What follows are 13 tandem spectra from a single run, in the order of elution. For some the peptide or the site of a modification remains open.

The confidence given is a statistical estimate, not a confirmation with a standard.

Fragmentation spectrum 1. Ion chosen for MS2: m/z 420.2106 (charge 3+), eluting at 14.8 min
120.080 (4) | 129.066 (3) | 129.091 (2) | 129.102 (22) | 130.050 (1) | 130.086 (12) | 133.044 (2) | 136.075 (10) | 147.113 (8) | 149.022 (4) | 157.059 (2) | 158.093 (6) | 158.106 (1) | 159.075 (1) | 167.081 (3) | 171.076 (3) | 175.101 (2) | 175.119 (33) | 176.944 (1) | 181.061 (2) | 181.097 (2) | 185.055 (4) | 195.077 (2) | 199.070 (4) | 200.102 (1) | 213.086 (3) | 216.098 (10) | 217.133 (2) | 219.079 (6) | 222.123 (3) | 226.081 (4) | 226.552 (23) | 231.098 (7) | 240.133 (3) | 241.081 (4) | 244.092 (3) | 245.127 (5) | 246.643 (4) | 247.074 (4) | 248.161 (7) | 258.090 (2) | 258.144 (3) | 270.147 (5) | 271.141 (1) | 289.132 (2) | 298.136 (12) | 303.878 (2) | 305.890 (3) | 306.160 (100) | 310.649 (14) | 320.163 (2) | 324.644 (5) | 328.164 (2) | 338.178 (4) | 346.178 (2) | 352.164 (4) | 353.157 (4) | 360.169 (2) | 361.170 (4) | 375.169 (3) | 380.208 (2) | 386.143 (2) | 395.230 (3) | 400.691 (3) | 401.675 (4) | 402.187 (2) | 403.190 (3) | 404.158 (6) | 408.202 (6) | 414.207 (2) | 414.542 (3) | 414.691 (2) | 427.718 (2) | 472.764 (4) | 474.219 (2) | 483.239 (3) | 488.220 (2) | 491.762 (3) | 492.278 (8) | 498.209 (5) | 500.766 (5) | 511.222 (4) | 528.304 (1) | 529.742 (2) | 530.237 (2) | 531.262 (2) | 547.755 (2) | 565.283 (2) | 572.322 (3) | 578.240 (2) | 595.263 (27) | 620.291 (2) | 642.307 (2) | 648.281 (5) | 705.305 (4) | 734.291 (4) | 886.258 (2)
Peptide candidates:
1. EEGGRHTPFTK (prob. 95%)
Elemental formula: C54H83N17O18 | Precursor error: -0.2 ppm | Matched intensity: 21% | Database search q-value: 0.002 | Residues the ladder does not order: G3-T7
Fragment assignments: 120.08: imm(F) | 129.10: y1-H2O | 130.09: y1-NH3 | 147.11: y1 | 231.10: a2 | 241.08: b2-H2O | 246.64: y4²⁺ | 248.16: y2 | 324.64: b6-H2O²⁺ | 375.17: b7-H2O²⁺ | 395.23: y3 | 414.21: prec-H2O³⁺ | 414.54: prec-NH3³⁺ | 491.76: y9-H2O²⁺ | 492.28: y4 | 500.77: y9²⁺ | 511.22: b5-H2O | 547.76: b10-H2O²⁺ | 565.28: y10²⁺ | 648.28: b6-H2O

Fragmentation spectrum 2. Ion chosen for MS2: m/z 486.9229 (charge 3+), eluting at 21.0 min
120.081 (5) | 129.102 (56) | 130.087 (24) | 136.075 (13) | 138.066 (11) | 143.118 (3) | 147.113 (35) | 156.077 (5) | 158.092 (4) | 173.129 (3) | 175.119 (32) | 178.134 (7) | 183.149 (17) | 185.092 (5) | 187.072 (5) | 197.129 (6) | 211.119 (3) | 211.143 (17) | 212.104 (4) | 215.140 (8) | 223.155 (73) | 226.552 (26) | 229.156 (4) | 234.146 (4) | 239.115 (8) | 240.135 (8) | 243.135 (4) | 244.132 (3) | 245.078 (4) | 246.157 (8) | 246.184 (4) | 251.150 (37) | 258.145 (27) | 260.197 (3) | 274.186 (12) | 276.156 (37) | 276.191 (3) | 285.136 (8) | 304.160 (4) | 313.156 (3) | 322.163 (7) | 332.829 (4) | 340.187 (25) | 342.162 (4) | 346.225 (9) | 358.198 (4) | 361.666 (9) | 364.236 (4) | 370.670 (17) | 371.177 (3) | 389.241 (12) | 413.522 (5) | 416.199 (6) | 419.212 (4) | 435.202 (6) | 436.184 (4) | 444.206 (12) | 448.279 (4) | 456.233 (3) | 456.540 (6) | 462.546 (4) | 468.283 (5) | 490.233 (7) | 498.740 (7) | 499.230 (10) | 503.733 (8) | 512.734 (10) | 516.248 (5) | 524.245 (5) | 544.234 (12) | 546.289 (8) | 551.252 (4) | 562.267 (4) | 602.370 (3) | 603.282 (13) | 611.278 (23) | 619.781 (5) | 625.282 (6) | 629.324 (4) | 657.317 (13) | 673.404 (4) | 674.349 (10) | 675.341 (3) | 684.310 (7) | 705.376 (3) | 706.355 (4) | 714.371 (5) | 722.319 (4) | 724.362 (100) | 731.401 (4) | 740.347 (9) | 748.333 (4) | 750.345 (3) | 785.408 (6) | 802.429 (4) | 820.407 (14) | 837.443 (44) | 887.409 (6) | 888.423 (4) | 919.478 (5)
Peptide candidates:
1. REEEIKQLEER (prob. 60%)
Fragment assignments: 158.09: y1-NH3 | 175.12: y1 | 304.16: y2 | 544.23: b4 | 546.29: y4 | 629.32: a5 | 657.32: b5 | 674.35: y5 | 785.41: b6 | 802.43: y6

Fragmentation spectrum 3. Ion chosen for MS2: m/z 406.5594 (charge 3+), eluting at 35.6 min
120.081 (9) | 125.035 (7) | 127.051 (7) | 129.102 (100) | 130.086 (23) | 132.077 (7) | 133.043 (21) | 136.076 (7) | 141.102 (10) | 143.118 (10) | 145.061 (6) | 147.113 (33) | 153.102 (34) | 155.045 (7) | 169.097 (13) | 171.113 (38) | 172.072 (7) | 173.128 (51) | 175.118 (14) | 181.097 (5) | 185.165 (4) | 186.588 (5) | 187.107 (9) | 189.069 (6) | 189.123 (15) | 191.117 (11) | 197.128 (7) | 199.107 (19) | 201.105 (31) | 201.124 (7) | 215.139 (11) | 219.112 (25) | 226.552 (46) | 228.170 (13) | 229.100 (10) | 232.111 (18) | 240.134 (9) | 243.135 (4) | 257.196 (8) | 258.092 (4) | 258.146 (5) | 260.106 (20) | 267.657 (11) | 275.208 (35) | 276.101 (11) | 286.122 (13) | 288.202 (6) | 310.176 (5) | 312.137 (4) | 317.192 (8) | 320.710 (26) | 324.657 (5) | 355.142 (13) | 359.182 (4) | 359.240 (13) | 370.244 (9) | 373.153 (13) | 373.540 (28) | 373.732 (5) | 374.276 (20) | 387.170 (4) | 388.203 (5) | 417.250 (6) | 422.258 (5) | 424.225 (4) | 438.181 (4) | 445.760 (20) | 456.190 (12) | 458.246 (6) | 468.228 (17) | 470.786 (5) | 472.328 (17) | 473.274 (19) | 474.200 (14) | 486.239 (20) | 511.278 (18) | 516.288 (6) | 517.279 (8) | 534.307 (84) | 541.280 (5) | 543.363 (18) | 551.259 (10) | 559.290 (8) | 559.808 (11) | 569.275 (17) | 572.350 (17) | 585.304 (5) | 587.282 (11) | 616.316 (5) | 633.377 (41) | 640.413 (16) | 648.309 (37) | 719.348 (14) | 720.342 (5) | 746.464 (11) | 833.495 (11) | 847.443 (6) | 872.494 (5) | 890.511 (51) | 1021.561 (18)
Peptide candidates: no confident match
Part of the spectrum fits: TPMGSLVC(+57.02)VKK (3+, m/z 407.22): 147.11: y1 | 199.11: b2 | 275.21: y2 | 374.28: y3 | 387.17: b4 | 474.20: b5 | 534.31: y4 | 587.28: b6 | 633.38: y5 | 746.46: y6 | 833.50: y7 | 890.51: y8

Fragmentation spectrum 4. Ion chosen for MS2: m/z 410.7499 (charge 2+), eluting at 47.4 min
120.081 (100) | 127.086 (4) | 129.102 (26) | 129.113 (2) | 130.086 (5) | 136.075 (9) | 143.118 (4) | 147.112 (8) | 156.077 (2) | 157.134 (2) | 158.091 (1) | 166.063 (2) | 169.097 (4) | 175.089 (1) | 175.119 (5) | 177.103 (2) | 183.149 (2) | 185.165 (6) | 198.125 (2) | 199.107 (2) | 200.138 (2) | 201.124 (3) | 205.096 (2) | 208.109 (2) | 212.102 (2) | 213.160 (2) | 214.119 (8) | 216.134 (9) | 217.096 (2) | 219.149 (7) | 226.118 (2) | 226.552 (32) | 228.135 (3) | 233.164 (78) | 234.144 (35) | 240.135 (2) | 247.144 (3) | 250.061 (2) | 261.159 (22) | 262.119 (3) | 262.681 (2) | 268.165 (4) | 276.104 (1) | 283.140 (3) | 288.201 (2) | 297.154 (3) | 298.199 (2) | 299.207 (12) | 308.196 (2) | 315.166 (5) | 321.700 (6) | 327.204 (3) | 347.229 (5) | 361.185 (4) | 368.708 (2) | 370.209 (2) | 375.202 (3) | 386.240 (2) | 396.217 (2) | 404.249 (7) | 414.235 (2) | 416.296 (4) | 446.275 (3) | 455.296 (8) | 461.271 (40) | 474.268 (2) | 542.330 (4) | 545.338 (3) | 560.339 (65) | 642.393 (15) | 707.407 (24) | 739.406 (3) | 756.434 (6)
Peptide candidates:
1. LFVGGISK (prob. 99%)
Elemental formula: C39H65N9O10 | Precursor error: -0.2 ppm | Matched intensity: 71% | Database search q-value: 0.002 | Residues the ladder does not order: none
Fragment assignments: 120.08: imm(F) | 129.10: y1-H2O | 130.09: y1-NH3 | 147.11: y1 | 201.12: internal IS | 214.12: internal VGG | 216.13: y2-H2O | 219.15: internal FV-CO | 228.14: internal GGI | 233.16: a2 | 234.14: y2 | 247.14: internal FV | 261.16: b2 | 315.17: internal GGIS | 327.20: internal VGGI | 347.23: y3 | 361.19: internal FVGG | 386.24: y4-H2O | 404.25: y4 | 446.28: a5 | 461.27: y5 | 474.27: b5 | 542.33: y6-H2O | 560.34: y6 | 707.41: y7

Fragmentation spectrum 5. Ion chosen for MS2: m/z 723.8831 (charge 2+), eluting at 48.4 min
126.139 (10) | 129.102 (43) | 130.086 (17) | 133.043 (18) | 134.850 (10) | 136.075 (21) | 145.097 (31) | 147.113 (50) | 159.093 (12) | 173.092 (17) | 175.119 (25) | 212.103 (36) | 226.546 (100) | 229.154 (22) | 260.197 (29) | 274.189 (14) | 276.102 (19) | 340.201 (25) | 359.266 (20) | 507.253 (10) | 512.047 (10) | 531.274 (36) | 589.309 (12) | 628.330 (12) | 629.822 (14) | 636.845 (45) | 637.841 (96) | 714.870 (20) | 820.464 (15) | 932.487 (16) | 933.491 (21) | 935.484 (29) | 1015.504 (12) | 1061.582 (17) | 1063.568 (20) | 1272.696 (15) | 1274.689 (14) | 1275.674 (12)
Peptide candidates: no confident match

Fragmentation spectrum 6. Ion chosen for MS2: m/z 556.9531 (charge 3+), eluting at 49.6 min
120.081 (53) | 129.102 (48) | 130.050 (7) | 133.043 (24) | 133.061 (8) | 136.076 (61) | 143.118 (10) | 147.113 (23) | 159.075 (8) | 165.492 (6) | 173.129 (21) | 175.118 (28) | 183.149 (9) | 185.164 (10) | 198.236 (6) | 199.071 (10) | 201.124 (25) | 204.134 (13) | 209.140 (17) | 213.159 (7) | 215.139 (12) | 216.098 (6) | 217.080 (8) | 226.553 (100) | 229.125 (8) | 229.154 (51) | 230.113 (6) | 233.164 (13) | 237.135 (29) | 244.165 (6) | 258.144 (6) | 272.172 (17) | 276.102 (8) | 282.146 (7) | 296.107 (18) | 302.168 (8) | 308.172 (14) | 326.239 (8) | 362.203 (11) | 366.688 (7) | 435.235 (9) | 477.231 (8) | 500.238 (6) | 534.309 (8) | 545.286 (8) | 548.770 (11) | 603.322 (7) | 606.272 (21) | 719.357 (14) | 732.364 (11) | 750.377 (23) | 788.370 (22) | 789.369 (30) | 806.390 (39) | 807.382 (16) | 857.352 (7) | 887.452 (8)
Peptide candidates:
1. HVPTVSELSLEDSQK (prob. 99%)
Elemental formula: C71H117N19O27 | Precursor error: +0.5 ppm | Matched intensity: 33% | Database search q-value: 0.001 | Residues the ladder does not order: H1-V2, P3-T4, S6-E7, S13-Q14
Fragment assignments: 129.10: y1-H2O | 147.11: y1 | 209.14: a2 | 230.11: y4-H2O²⁺ | 237.14: b2 | 258.14: y2-NH3 | 302.17: b6-H2O²⁺ | 362.20: y3 | 366.69: b7-H2O²⁺ | 435.24: b4 | 477.23: y4 | 534.31: b5 | 603.32: b6-H2O | 606.27: y5 | 719.36: y6 | 732.36: b7-H2O | 750.38: b7 | 789.37: y7-NH3 | 806.39: y7

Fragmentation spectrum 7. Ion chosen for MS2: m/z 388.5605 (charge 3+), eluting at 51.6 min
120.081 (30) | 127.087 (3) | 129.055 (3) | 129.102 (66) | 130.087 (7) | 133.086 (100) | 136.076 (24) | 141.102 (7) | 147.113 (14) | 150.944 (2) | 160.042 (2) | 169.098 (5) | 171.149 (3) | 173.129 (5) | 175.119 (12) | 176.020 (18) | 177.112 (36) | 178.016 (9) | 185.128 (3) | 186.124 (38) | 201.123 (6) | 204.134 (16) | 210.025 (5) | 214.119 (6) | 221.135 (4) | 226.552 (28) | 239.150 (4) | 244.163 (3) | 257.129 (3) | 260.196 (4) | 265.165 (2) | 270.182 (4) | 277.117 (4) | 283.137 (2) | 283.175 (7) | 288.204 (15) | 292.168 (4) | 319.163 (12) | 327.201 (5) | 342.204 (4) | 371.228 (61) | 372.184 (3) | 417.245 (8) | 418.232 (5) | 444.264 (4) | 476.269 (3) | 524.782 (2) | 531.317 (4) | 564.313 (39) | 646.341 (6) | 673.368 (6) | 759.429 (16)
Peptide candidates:
1. IYKLDLVDGK (prob. 99%)
Elemental formula: C54H90N12O16 | Precursor error: -0.1 ppm | Matched intensity: 31% | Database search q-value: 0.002 | Residues the ladder does not order: I1-Y2
Fragment assignments: 129.10: y1-H2O | 130.09: y1-NH3 | 136.08: imm(Y) | 147.11: y1 | 186.12: y2-H2O | 204.13: y2 | 319.16: y3 | 418.23: y4 | 444.26: y8²⁺ | 531.32: y5 | 646.34: y6 | 759.43: y7

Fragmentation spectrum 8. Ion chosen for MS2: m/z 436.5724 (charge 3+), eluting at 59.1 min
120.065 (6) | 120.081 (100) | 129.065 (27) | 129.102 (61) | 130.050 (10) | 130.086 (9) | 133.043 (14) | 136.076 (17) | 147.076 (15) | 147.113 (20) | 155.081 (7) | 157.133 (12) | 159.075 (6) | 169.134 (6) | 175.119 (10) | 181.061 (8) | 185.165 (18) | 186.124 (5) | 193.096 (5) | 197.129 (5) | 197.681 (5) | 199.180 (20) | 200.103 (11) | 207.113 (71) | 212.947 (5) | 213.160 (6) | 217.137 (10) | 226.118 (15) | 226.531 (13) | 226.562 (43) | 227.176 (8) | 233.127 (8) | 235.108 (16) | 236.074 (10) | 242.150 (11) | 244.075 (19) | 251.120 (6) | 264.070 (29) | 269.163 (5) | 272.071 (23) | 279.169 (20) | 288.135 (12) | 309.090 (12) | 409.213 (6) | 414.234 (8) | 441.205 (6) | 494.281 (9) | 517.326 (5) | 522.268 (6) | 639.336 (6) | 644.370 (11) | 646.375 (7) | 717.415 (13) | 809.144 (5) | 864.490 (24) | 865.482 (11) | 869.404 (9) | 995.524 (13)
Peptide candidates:
1. AGALMFAEELKK (prob. 99%)
Elemental formula: C59H98N14O17S | Precursor error: -0.1 ppm | Matched intensity: 34% | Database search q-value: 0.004 | Residues the ladder does not order: A1-G2, E9-K11
Fragment assignments: 120.08: imm(F) | 129.07: b2 | 129.10: y1-H2O | 130.09: y1-NH3 | 147.11: y1 | 200.10: b3 | 242.15: internal GAL | 517.33: y4 | 646.38: y5 | 717.42: y6 | 864.49: y7 | 995.52: y8

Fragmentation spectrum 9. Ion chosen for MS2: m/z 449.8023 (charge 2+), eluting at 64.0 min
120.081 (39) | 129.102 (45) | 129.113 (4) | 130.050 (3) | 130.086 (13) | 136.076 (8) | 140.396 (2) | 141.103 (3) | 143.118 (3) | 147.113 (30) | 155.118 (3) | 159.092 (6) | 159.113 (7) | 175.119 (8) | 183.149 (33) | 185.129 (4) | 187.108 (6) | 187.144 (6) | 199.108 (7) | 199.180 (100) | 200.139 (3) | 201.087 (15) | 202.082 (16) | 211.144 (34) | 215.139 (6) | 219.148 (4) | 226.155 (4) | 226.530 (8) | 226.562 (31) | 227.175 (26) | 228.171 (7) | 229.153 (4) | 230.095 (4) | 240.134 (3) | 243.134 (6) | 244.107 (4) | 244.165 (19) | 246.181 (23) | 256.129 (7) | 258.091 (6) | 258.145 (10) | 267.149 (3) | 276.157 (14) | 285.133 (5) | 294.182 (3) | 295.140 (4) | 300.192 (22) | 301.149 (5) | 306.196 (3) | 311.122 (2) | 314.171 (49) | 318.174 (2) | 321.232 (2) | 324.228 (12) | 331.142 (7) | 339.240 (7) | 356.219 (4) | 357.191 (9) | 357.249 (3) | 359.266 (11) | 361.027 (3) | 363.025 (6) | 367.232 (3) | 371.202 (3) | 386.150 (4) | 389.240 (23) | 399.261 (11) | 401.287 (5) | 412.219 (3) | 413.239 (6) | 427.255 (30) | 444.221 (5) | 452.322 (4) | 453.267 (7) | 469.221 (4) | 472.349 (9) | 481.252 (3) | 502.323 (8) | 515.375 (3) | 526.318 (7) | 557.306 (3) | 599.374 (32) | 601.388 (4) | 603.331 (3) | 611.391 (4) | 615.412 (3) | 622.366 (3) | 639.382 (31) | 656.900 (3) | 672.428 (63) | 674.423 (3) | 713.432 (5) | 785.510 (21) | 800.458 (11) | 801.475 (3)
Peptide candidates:
1. IIAELIVK (prob. 95%)
Elemental formula: C43H79N9O11 | Precursor error: +0.2 ppm | Matched intensity: 42% | Residues the ladder does not order: none
Fragment assignments: 129.10: y1-H2O | 130.09: y1-NH3 | 147.11: y1 | 199.18: a2 | 227.18: b2 | 228.17: y2-H2O | 229.15: y2-NH3 | 246.18: y2 | 314.17: internal IAE | 356.22: internal ELI | 359.27: y3 | 399.26: a4 | 427.26: b4 | 472.35: y4 | 601.39: y5 | 672.43: y6 | 785.51: y7

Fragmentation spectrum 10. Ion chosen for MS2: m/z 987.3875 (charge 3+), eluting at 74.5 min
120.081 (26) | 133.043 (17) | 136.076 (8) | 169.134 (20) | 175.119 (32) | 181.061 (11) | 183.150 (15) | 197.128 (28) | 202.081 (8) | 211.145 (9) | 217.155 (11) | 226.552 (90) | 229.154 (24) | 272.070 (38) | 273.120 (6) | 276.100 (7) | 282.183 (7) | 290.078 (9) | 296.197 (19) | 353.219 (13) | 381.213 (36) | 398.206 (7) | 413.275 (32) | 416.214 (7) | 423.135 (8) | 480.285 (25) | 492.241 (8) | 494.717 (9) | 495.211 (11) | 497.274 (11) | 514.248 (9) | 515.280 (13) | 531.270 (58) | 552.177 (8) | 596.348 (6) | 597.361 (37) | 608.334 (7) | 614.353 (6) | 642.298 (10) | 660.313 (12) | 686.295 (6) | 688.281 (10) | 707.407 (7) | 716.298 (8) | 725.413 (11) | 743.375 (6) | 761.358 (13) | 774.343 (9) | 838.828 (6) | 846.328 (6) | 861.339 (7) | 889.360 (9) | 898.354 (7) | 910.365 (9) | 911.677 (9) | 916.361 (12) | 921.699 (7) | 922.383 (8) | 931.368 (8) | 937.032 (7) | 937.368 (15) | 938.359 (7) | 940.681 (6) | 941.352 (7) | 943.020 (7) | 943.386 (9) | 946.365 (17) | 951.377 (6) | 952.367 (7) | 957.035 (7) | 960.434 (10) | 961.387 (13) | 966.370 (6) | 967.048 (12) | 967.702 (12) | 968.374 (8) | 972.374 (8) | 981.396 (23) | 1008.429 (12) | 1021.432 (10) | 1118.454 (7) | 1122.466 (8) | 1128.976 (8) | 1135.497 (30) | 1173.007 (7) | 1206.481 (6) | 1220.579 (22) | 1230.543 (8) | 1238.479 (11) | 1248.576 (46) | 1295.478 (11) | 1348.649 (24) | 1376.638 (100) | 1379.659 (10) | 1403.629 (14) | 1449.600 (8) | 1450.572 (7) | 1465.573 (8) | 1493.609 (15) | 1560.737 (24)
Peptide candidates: no confident match

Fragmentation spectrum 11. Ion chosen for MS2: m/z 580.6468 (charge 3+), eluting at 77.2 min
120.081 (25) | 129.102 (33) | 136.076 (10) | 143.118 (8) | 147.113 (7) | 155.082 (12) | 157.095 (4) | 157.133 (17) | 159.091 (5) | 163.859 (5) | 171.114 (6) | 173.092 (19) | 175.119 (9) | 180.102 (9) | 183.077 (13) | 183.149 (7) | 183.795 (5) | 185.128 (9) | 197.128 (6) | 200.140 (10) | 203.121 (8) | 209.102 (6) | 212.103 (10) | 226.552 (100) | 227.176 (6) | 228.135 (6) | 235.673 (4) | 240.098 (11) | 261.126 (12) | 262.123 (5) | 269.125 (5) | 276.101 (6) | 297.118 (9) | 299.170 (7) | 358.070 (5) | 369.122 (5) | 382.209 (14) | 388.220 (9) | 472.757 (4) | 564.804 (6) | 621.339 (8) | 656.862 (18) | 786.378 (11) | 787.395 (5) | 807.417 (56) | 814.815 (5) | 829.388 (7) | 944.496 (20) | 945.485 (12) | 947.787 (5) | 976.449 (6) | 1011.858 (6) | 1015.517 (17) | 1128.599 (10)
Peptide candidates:
1. EAGGIAILAHPYQMLR (prob. 90%)
Elemental formula: C78H126N22O21S | Precursor error: -0.2 ppm | Matched intensity: 31% | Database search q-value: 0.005 | Residues the ladder does not order: E1-I5, A9-H10, P11-L15
Fragment assignments: 136.08: imm(Y) | 173.09: a2 | 175.12: y1 | 183.08: b2-H2O | 228.14: internal GGI | 240.10: b3-H2O | 297.12: b4-H2O | 299.17: internal AGGI | 564.80: y9²⁺ | 621.34: y10²⁺ | 656.86: y11²⁺ | 807.42: y6 | 1015.52: y8 | 1128.60: y9

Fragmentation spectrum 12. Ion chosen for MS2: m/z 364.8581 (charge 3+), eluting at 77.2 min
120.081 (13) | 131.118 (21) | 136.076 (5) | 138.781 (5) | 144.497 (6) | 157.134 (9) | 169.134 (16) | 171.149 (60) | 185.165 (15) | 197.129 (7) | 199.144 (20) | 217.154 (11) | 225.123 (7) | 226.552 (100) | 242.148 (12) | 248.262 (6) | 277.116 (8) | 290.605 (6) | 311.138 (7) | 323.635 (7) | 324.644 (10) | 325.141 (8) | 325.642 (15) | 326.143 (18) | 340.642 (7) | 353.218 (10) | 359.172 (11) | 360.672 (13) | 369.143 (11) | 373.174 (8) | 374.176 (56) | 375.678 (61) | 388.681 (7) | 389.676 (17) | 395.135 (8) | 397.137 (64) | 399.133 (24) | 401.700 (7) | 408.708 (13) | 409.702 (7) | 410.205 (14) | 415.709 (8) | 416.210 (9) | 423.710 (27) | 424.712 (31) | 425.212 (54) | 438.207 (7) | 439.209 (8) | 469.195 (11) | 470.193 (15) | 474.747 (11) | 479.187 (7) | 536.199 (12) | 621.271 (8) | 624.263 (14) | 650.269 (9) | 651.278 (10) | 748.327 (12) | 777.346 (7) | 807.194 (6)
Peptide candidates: unidentified

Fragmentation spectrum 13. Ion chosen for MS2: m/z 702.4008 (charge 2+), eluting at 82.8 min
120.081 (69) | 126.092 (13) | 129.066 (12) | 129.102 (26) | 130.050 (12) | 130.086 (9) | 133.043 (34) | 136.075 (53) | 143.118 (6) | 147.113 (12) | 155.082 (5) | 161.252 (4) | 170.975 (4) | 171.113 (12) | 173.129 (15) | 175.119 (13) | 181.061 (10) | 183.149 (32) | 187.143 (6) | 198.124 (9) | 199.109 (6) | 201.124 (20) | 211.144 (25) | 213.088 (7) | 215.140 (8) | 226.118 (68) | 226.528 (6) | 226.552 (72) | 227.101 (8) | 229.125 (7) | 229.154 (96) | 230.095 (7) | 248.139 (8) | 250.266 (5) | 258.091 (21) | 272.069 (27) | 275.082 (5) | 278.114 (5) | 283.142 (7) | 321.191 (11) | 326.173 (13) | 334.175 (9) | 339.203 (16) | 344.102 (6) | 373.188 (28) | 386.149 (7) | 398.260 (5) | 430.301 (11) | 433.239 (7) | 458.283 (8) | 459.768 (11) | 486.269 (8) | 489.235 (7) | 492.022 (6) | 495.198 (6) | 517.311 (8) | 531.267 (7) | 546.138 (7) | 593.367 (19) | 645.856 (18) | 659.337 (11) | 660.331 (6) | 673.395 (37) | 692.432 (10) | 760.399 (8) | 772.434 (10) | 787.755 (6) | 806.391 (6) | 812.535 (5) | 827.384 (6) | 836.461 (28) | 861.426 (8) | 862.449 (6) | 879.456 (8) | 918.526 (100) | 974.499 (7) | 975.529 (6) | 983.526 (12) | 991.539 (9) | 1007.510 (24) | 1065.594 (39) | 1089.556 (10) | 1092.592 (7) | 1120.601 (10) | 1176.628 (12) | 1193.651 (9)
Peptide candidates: unidentified
Part of the spectrum fits: ITIIAHDDAGLFYGVQTLR (3+, m/z 701.71): 175.12: y1 | 215.14: b2 | 517.31: y4 | 673.40: y6 | 836.46: y7 | 879.46: b8 | 983.53: y8 | 1007.51: b10 | 1120.60: b11

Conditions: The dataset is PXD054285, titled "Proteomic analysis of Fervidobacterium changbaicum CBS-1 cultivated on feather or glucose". Origin (species): Fervidobacterium changbaicum. Sample conditions: strain: CBS-1; genome: CP026721. Protein digestion was performed with trypsin. Data acquired on Orbitrap Exploris 480.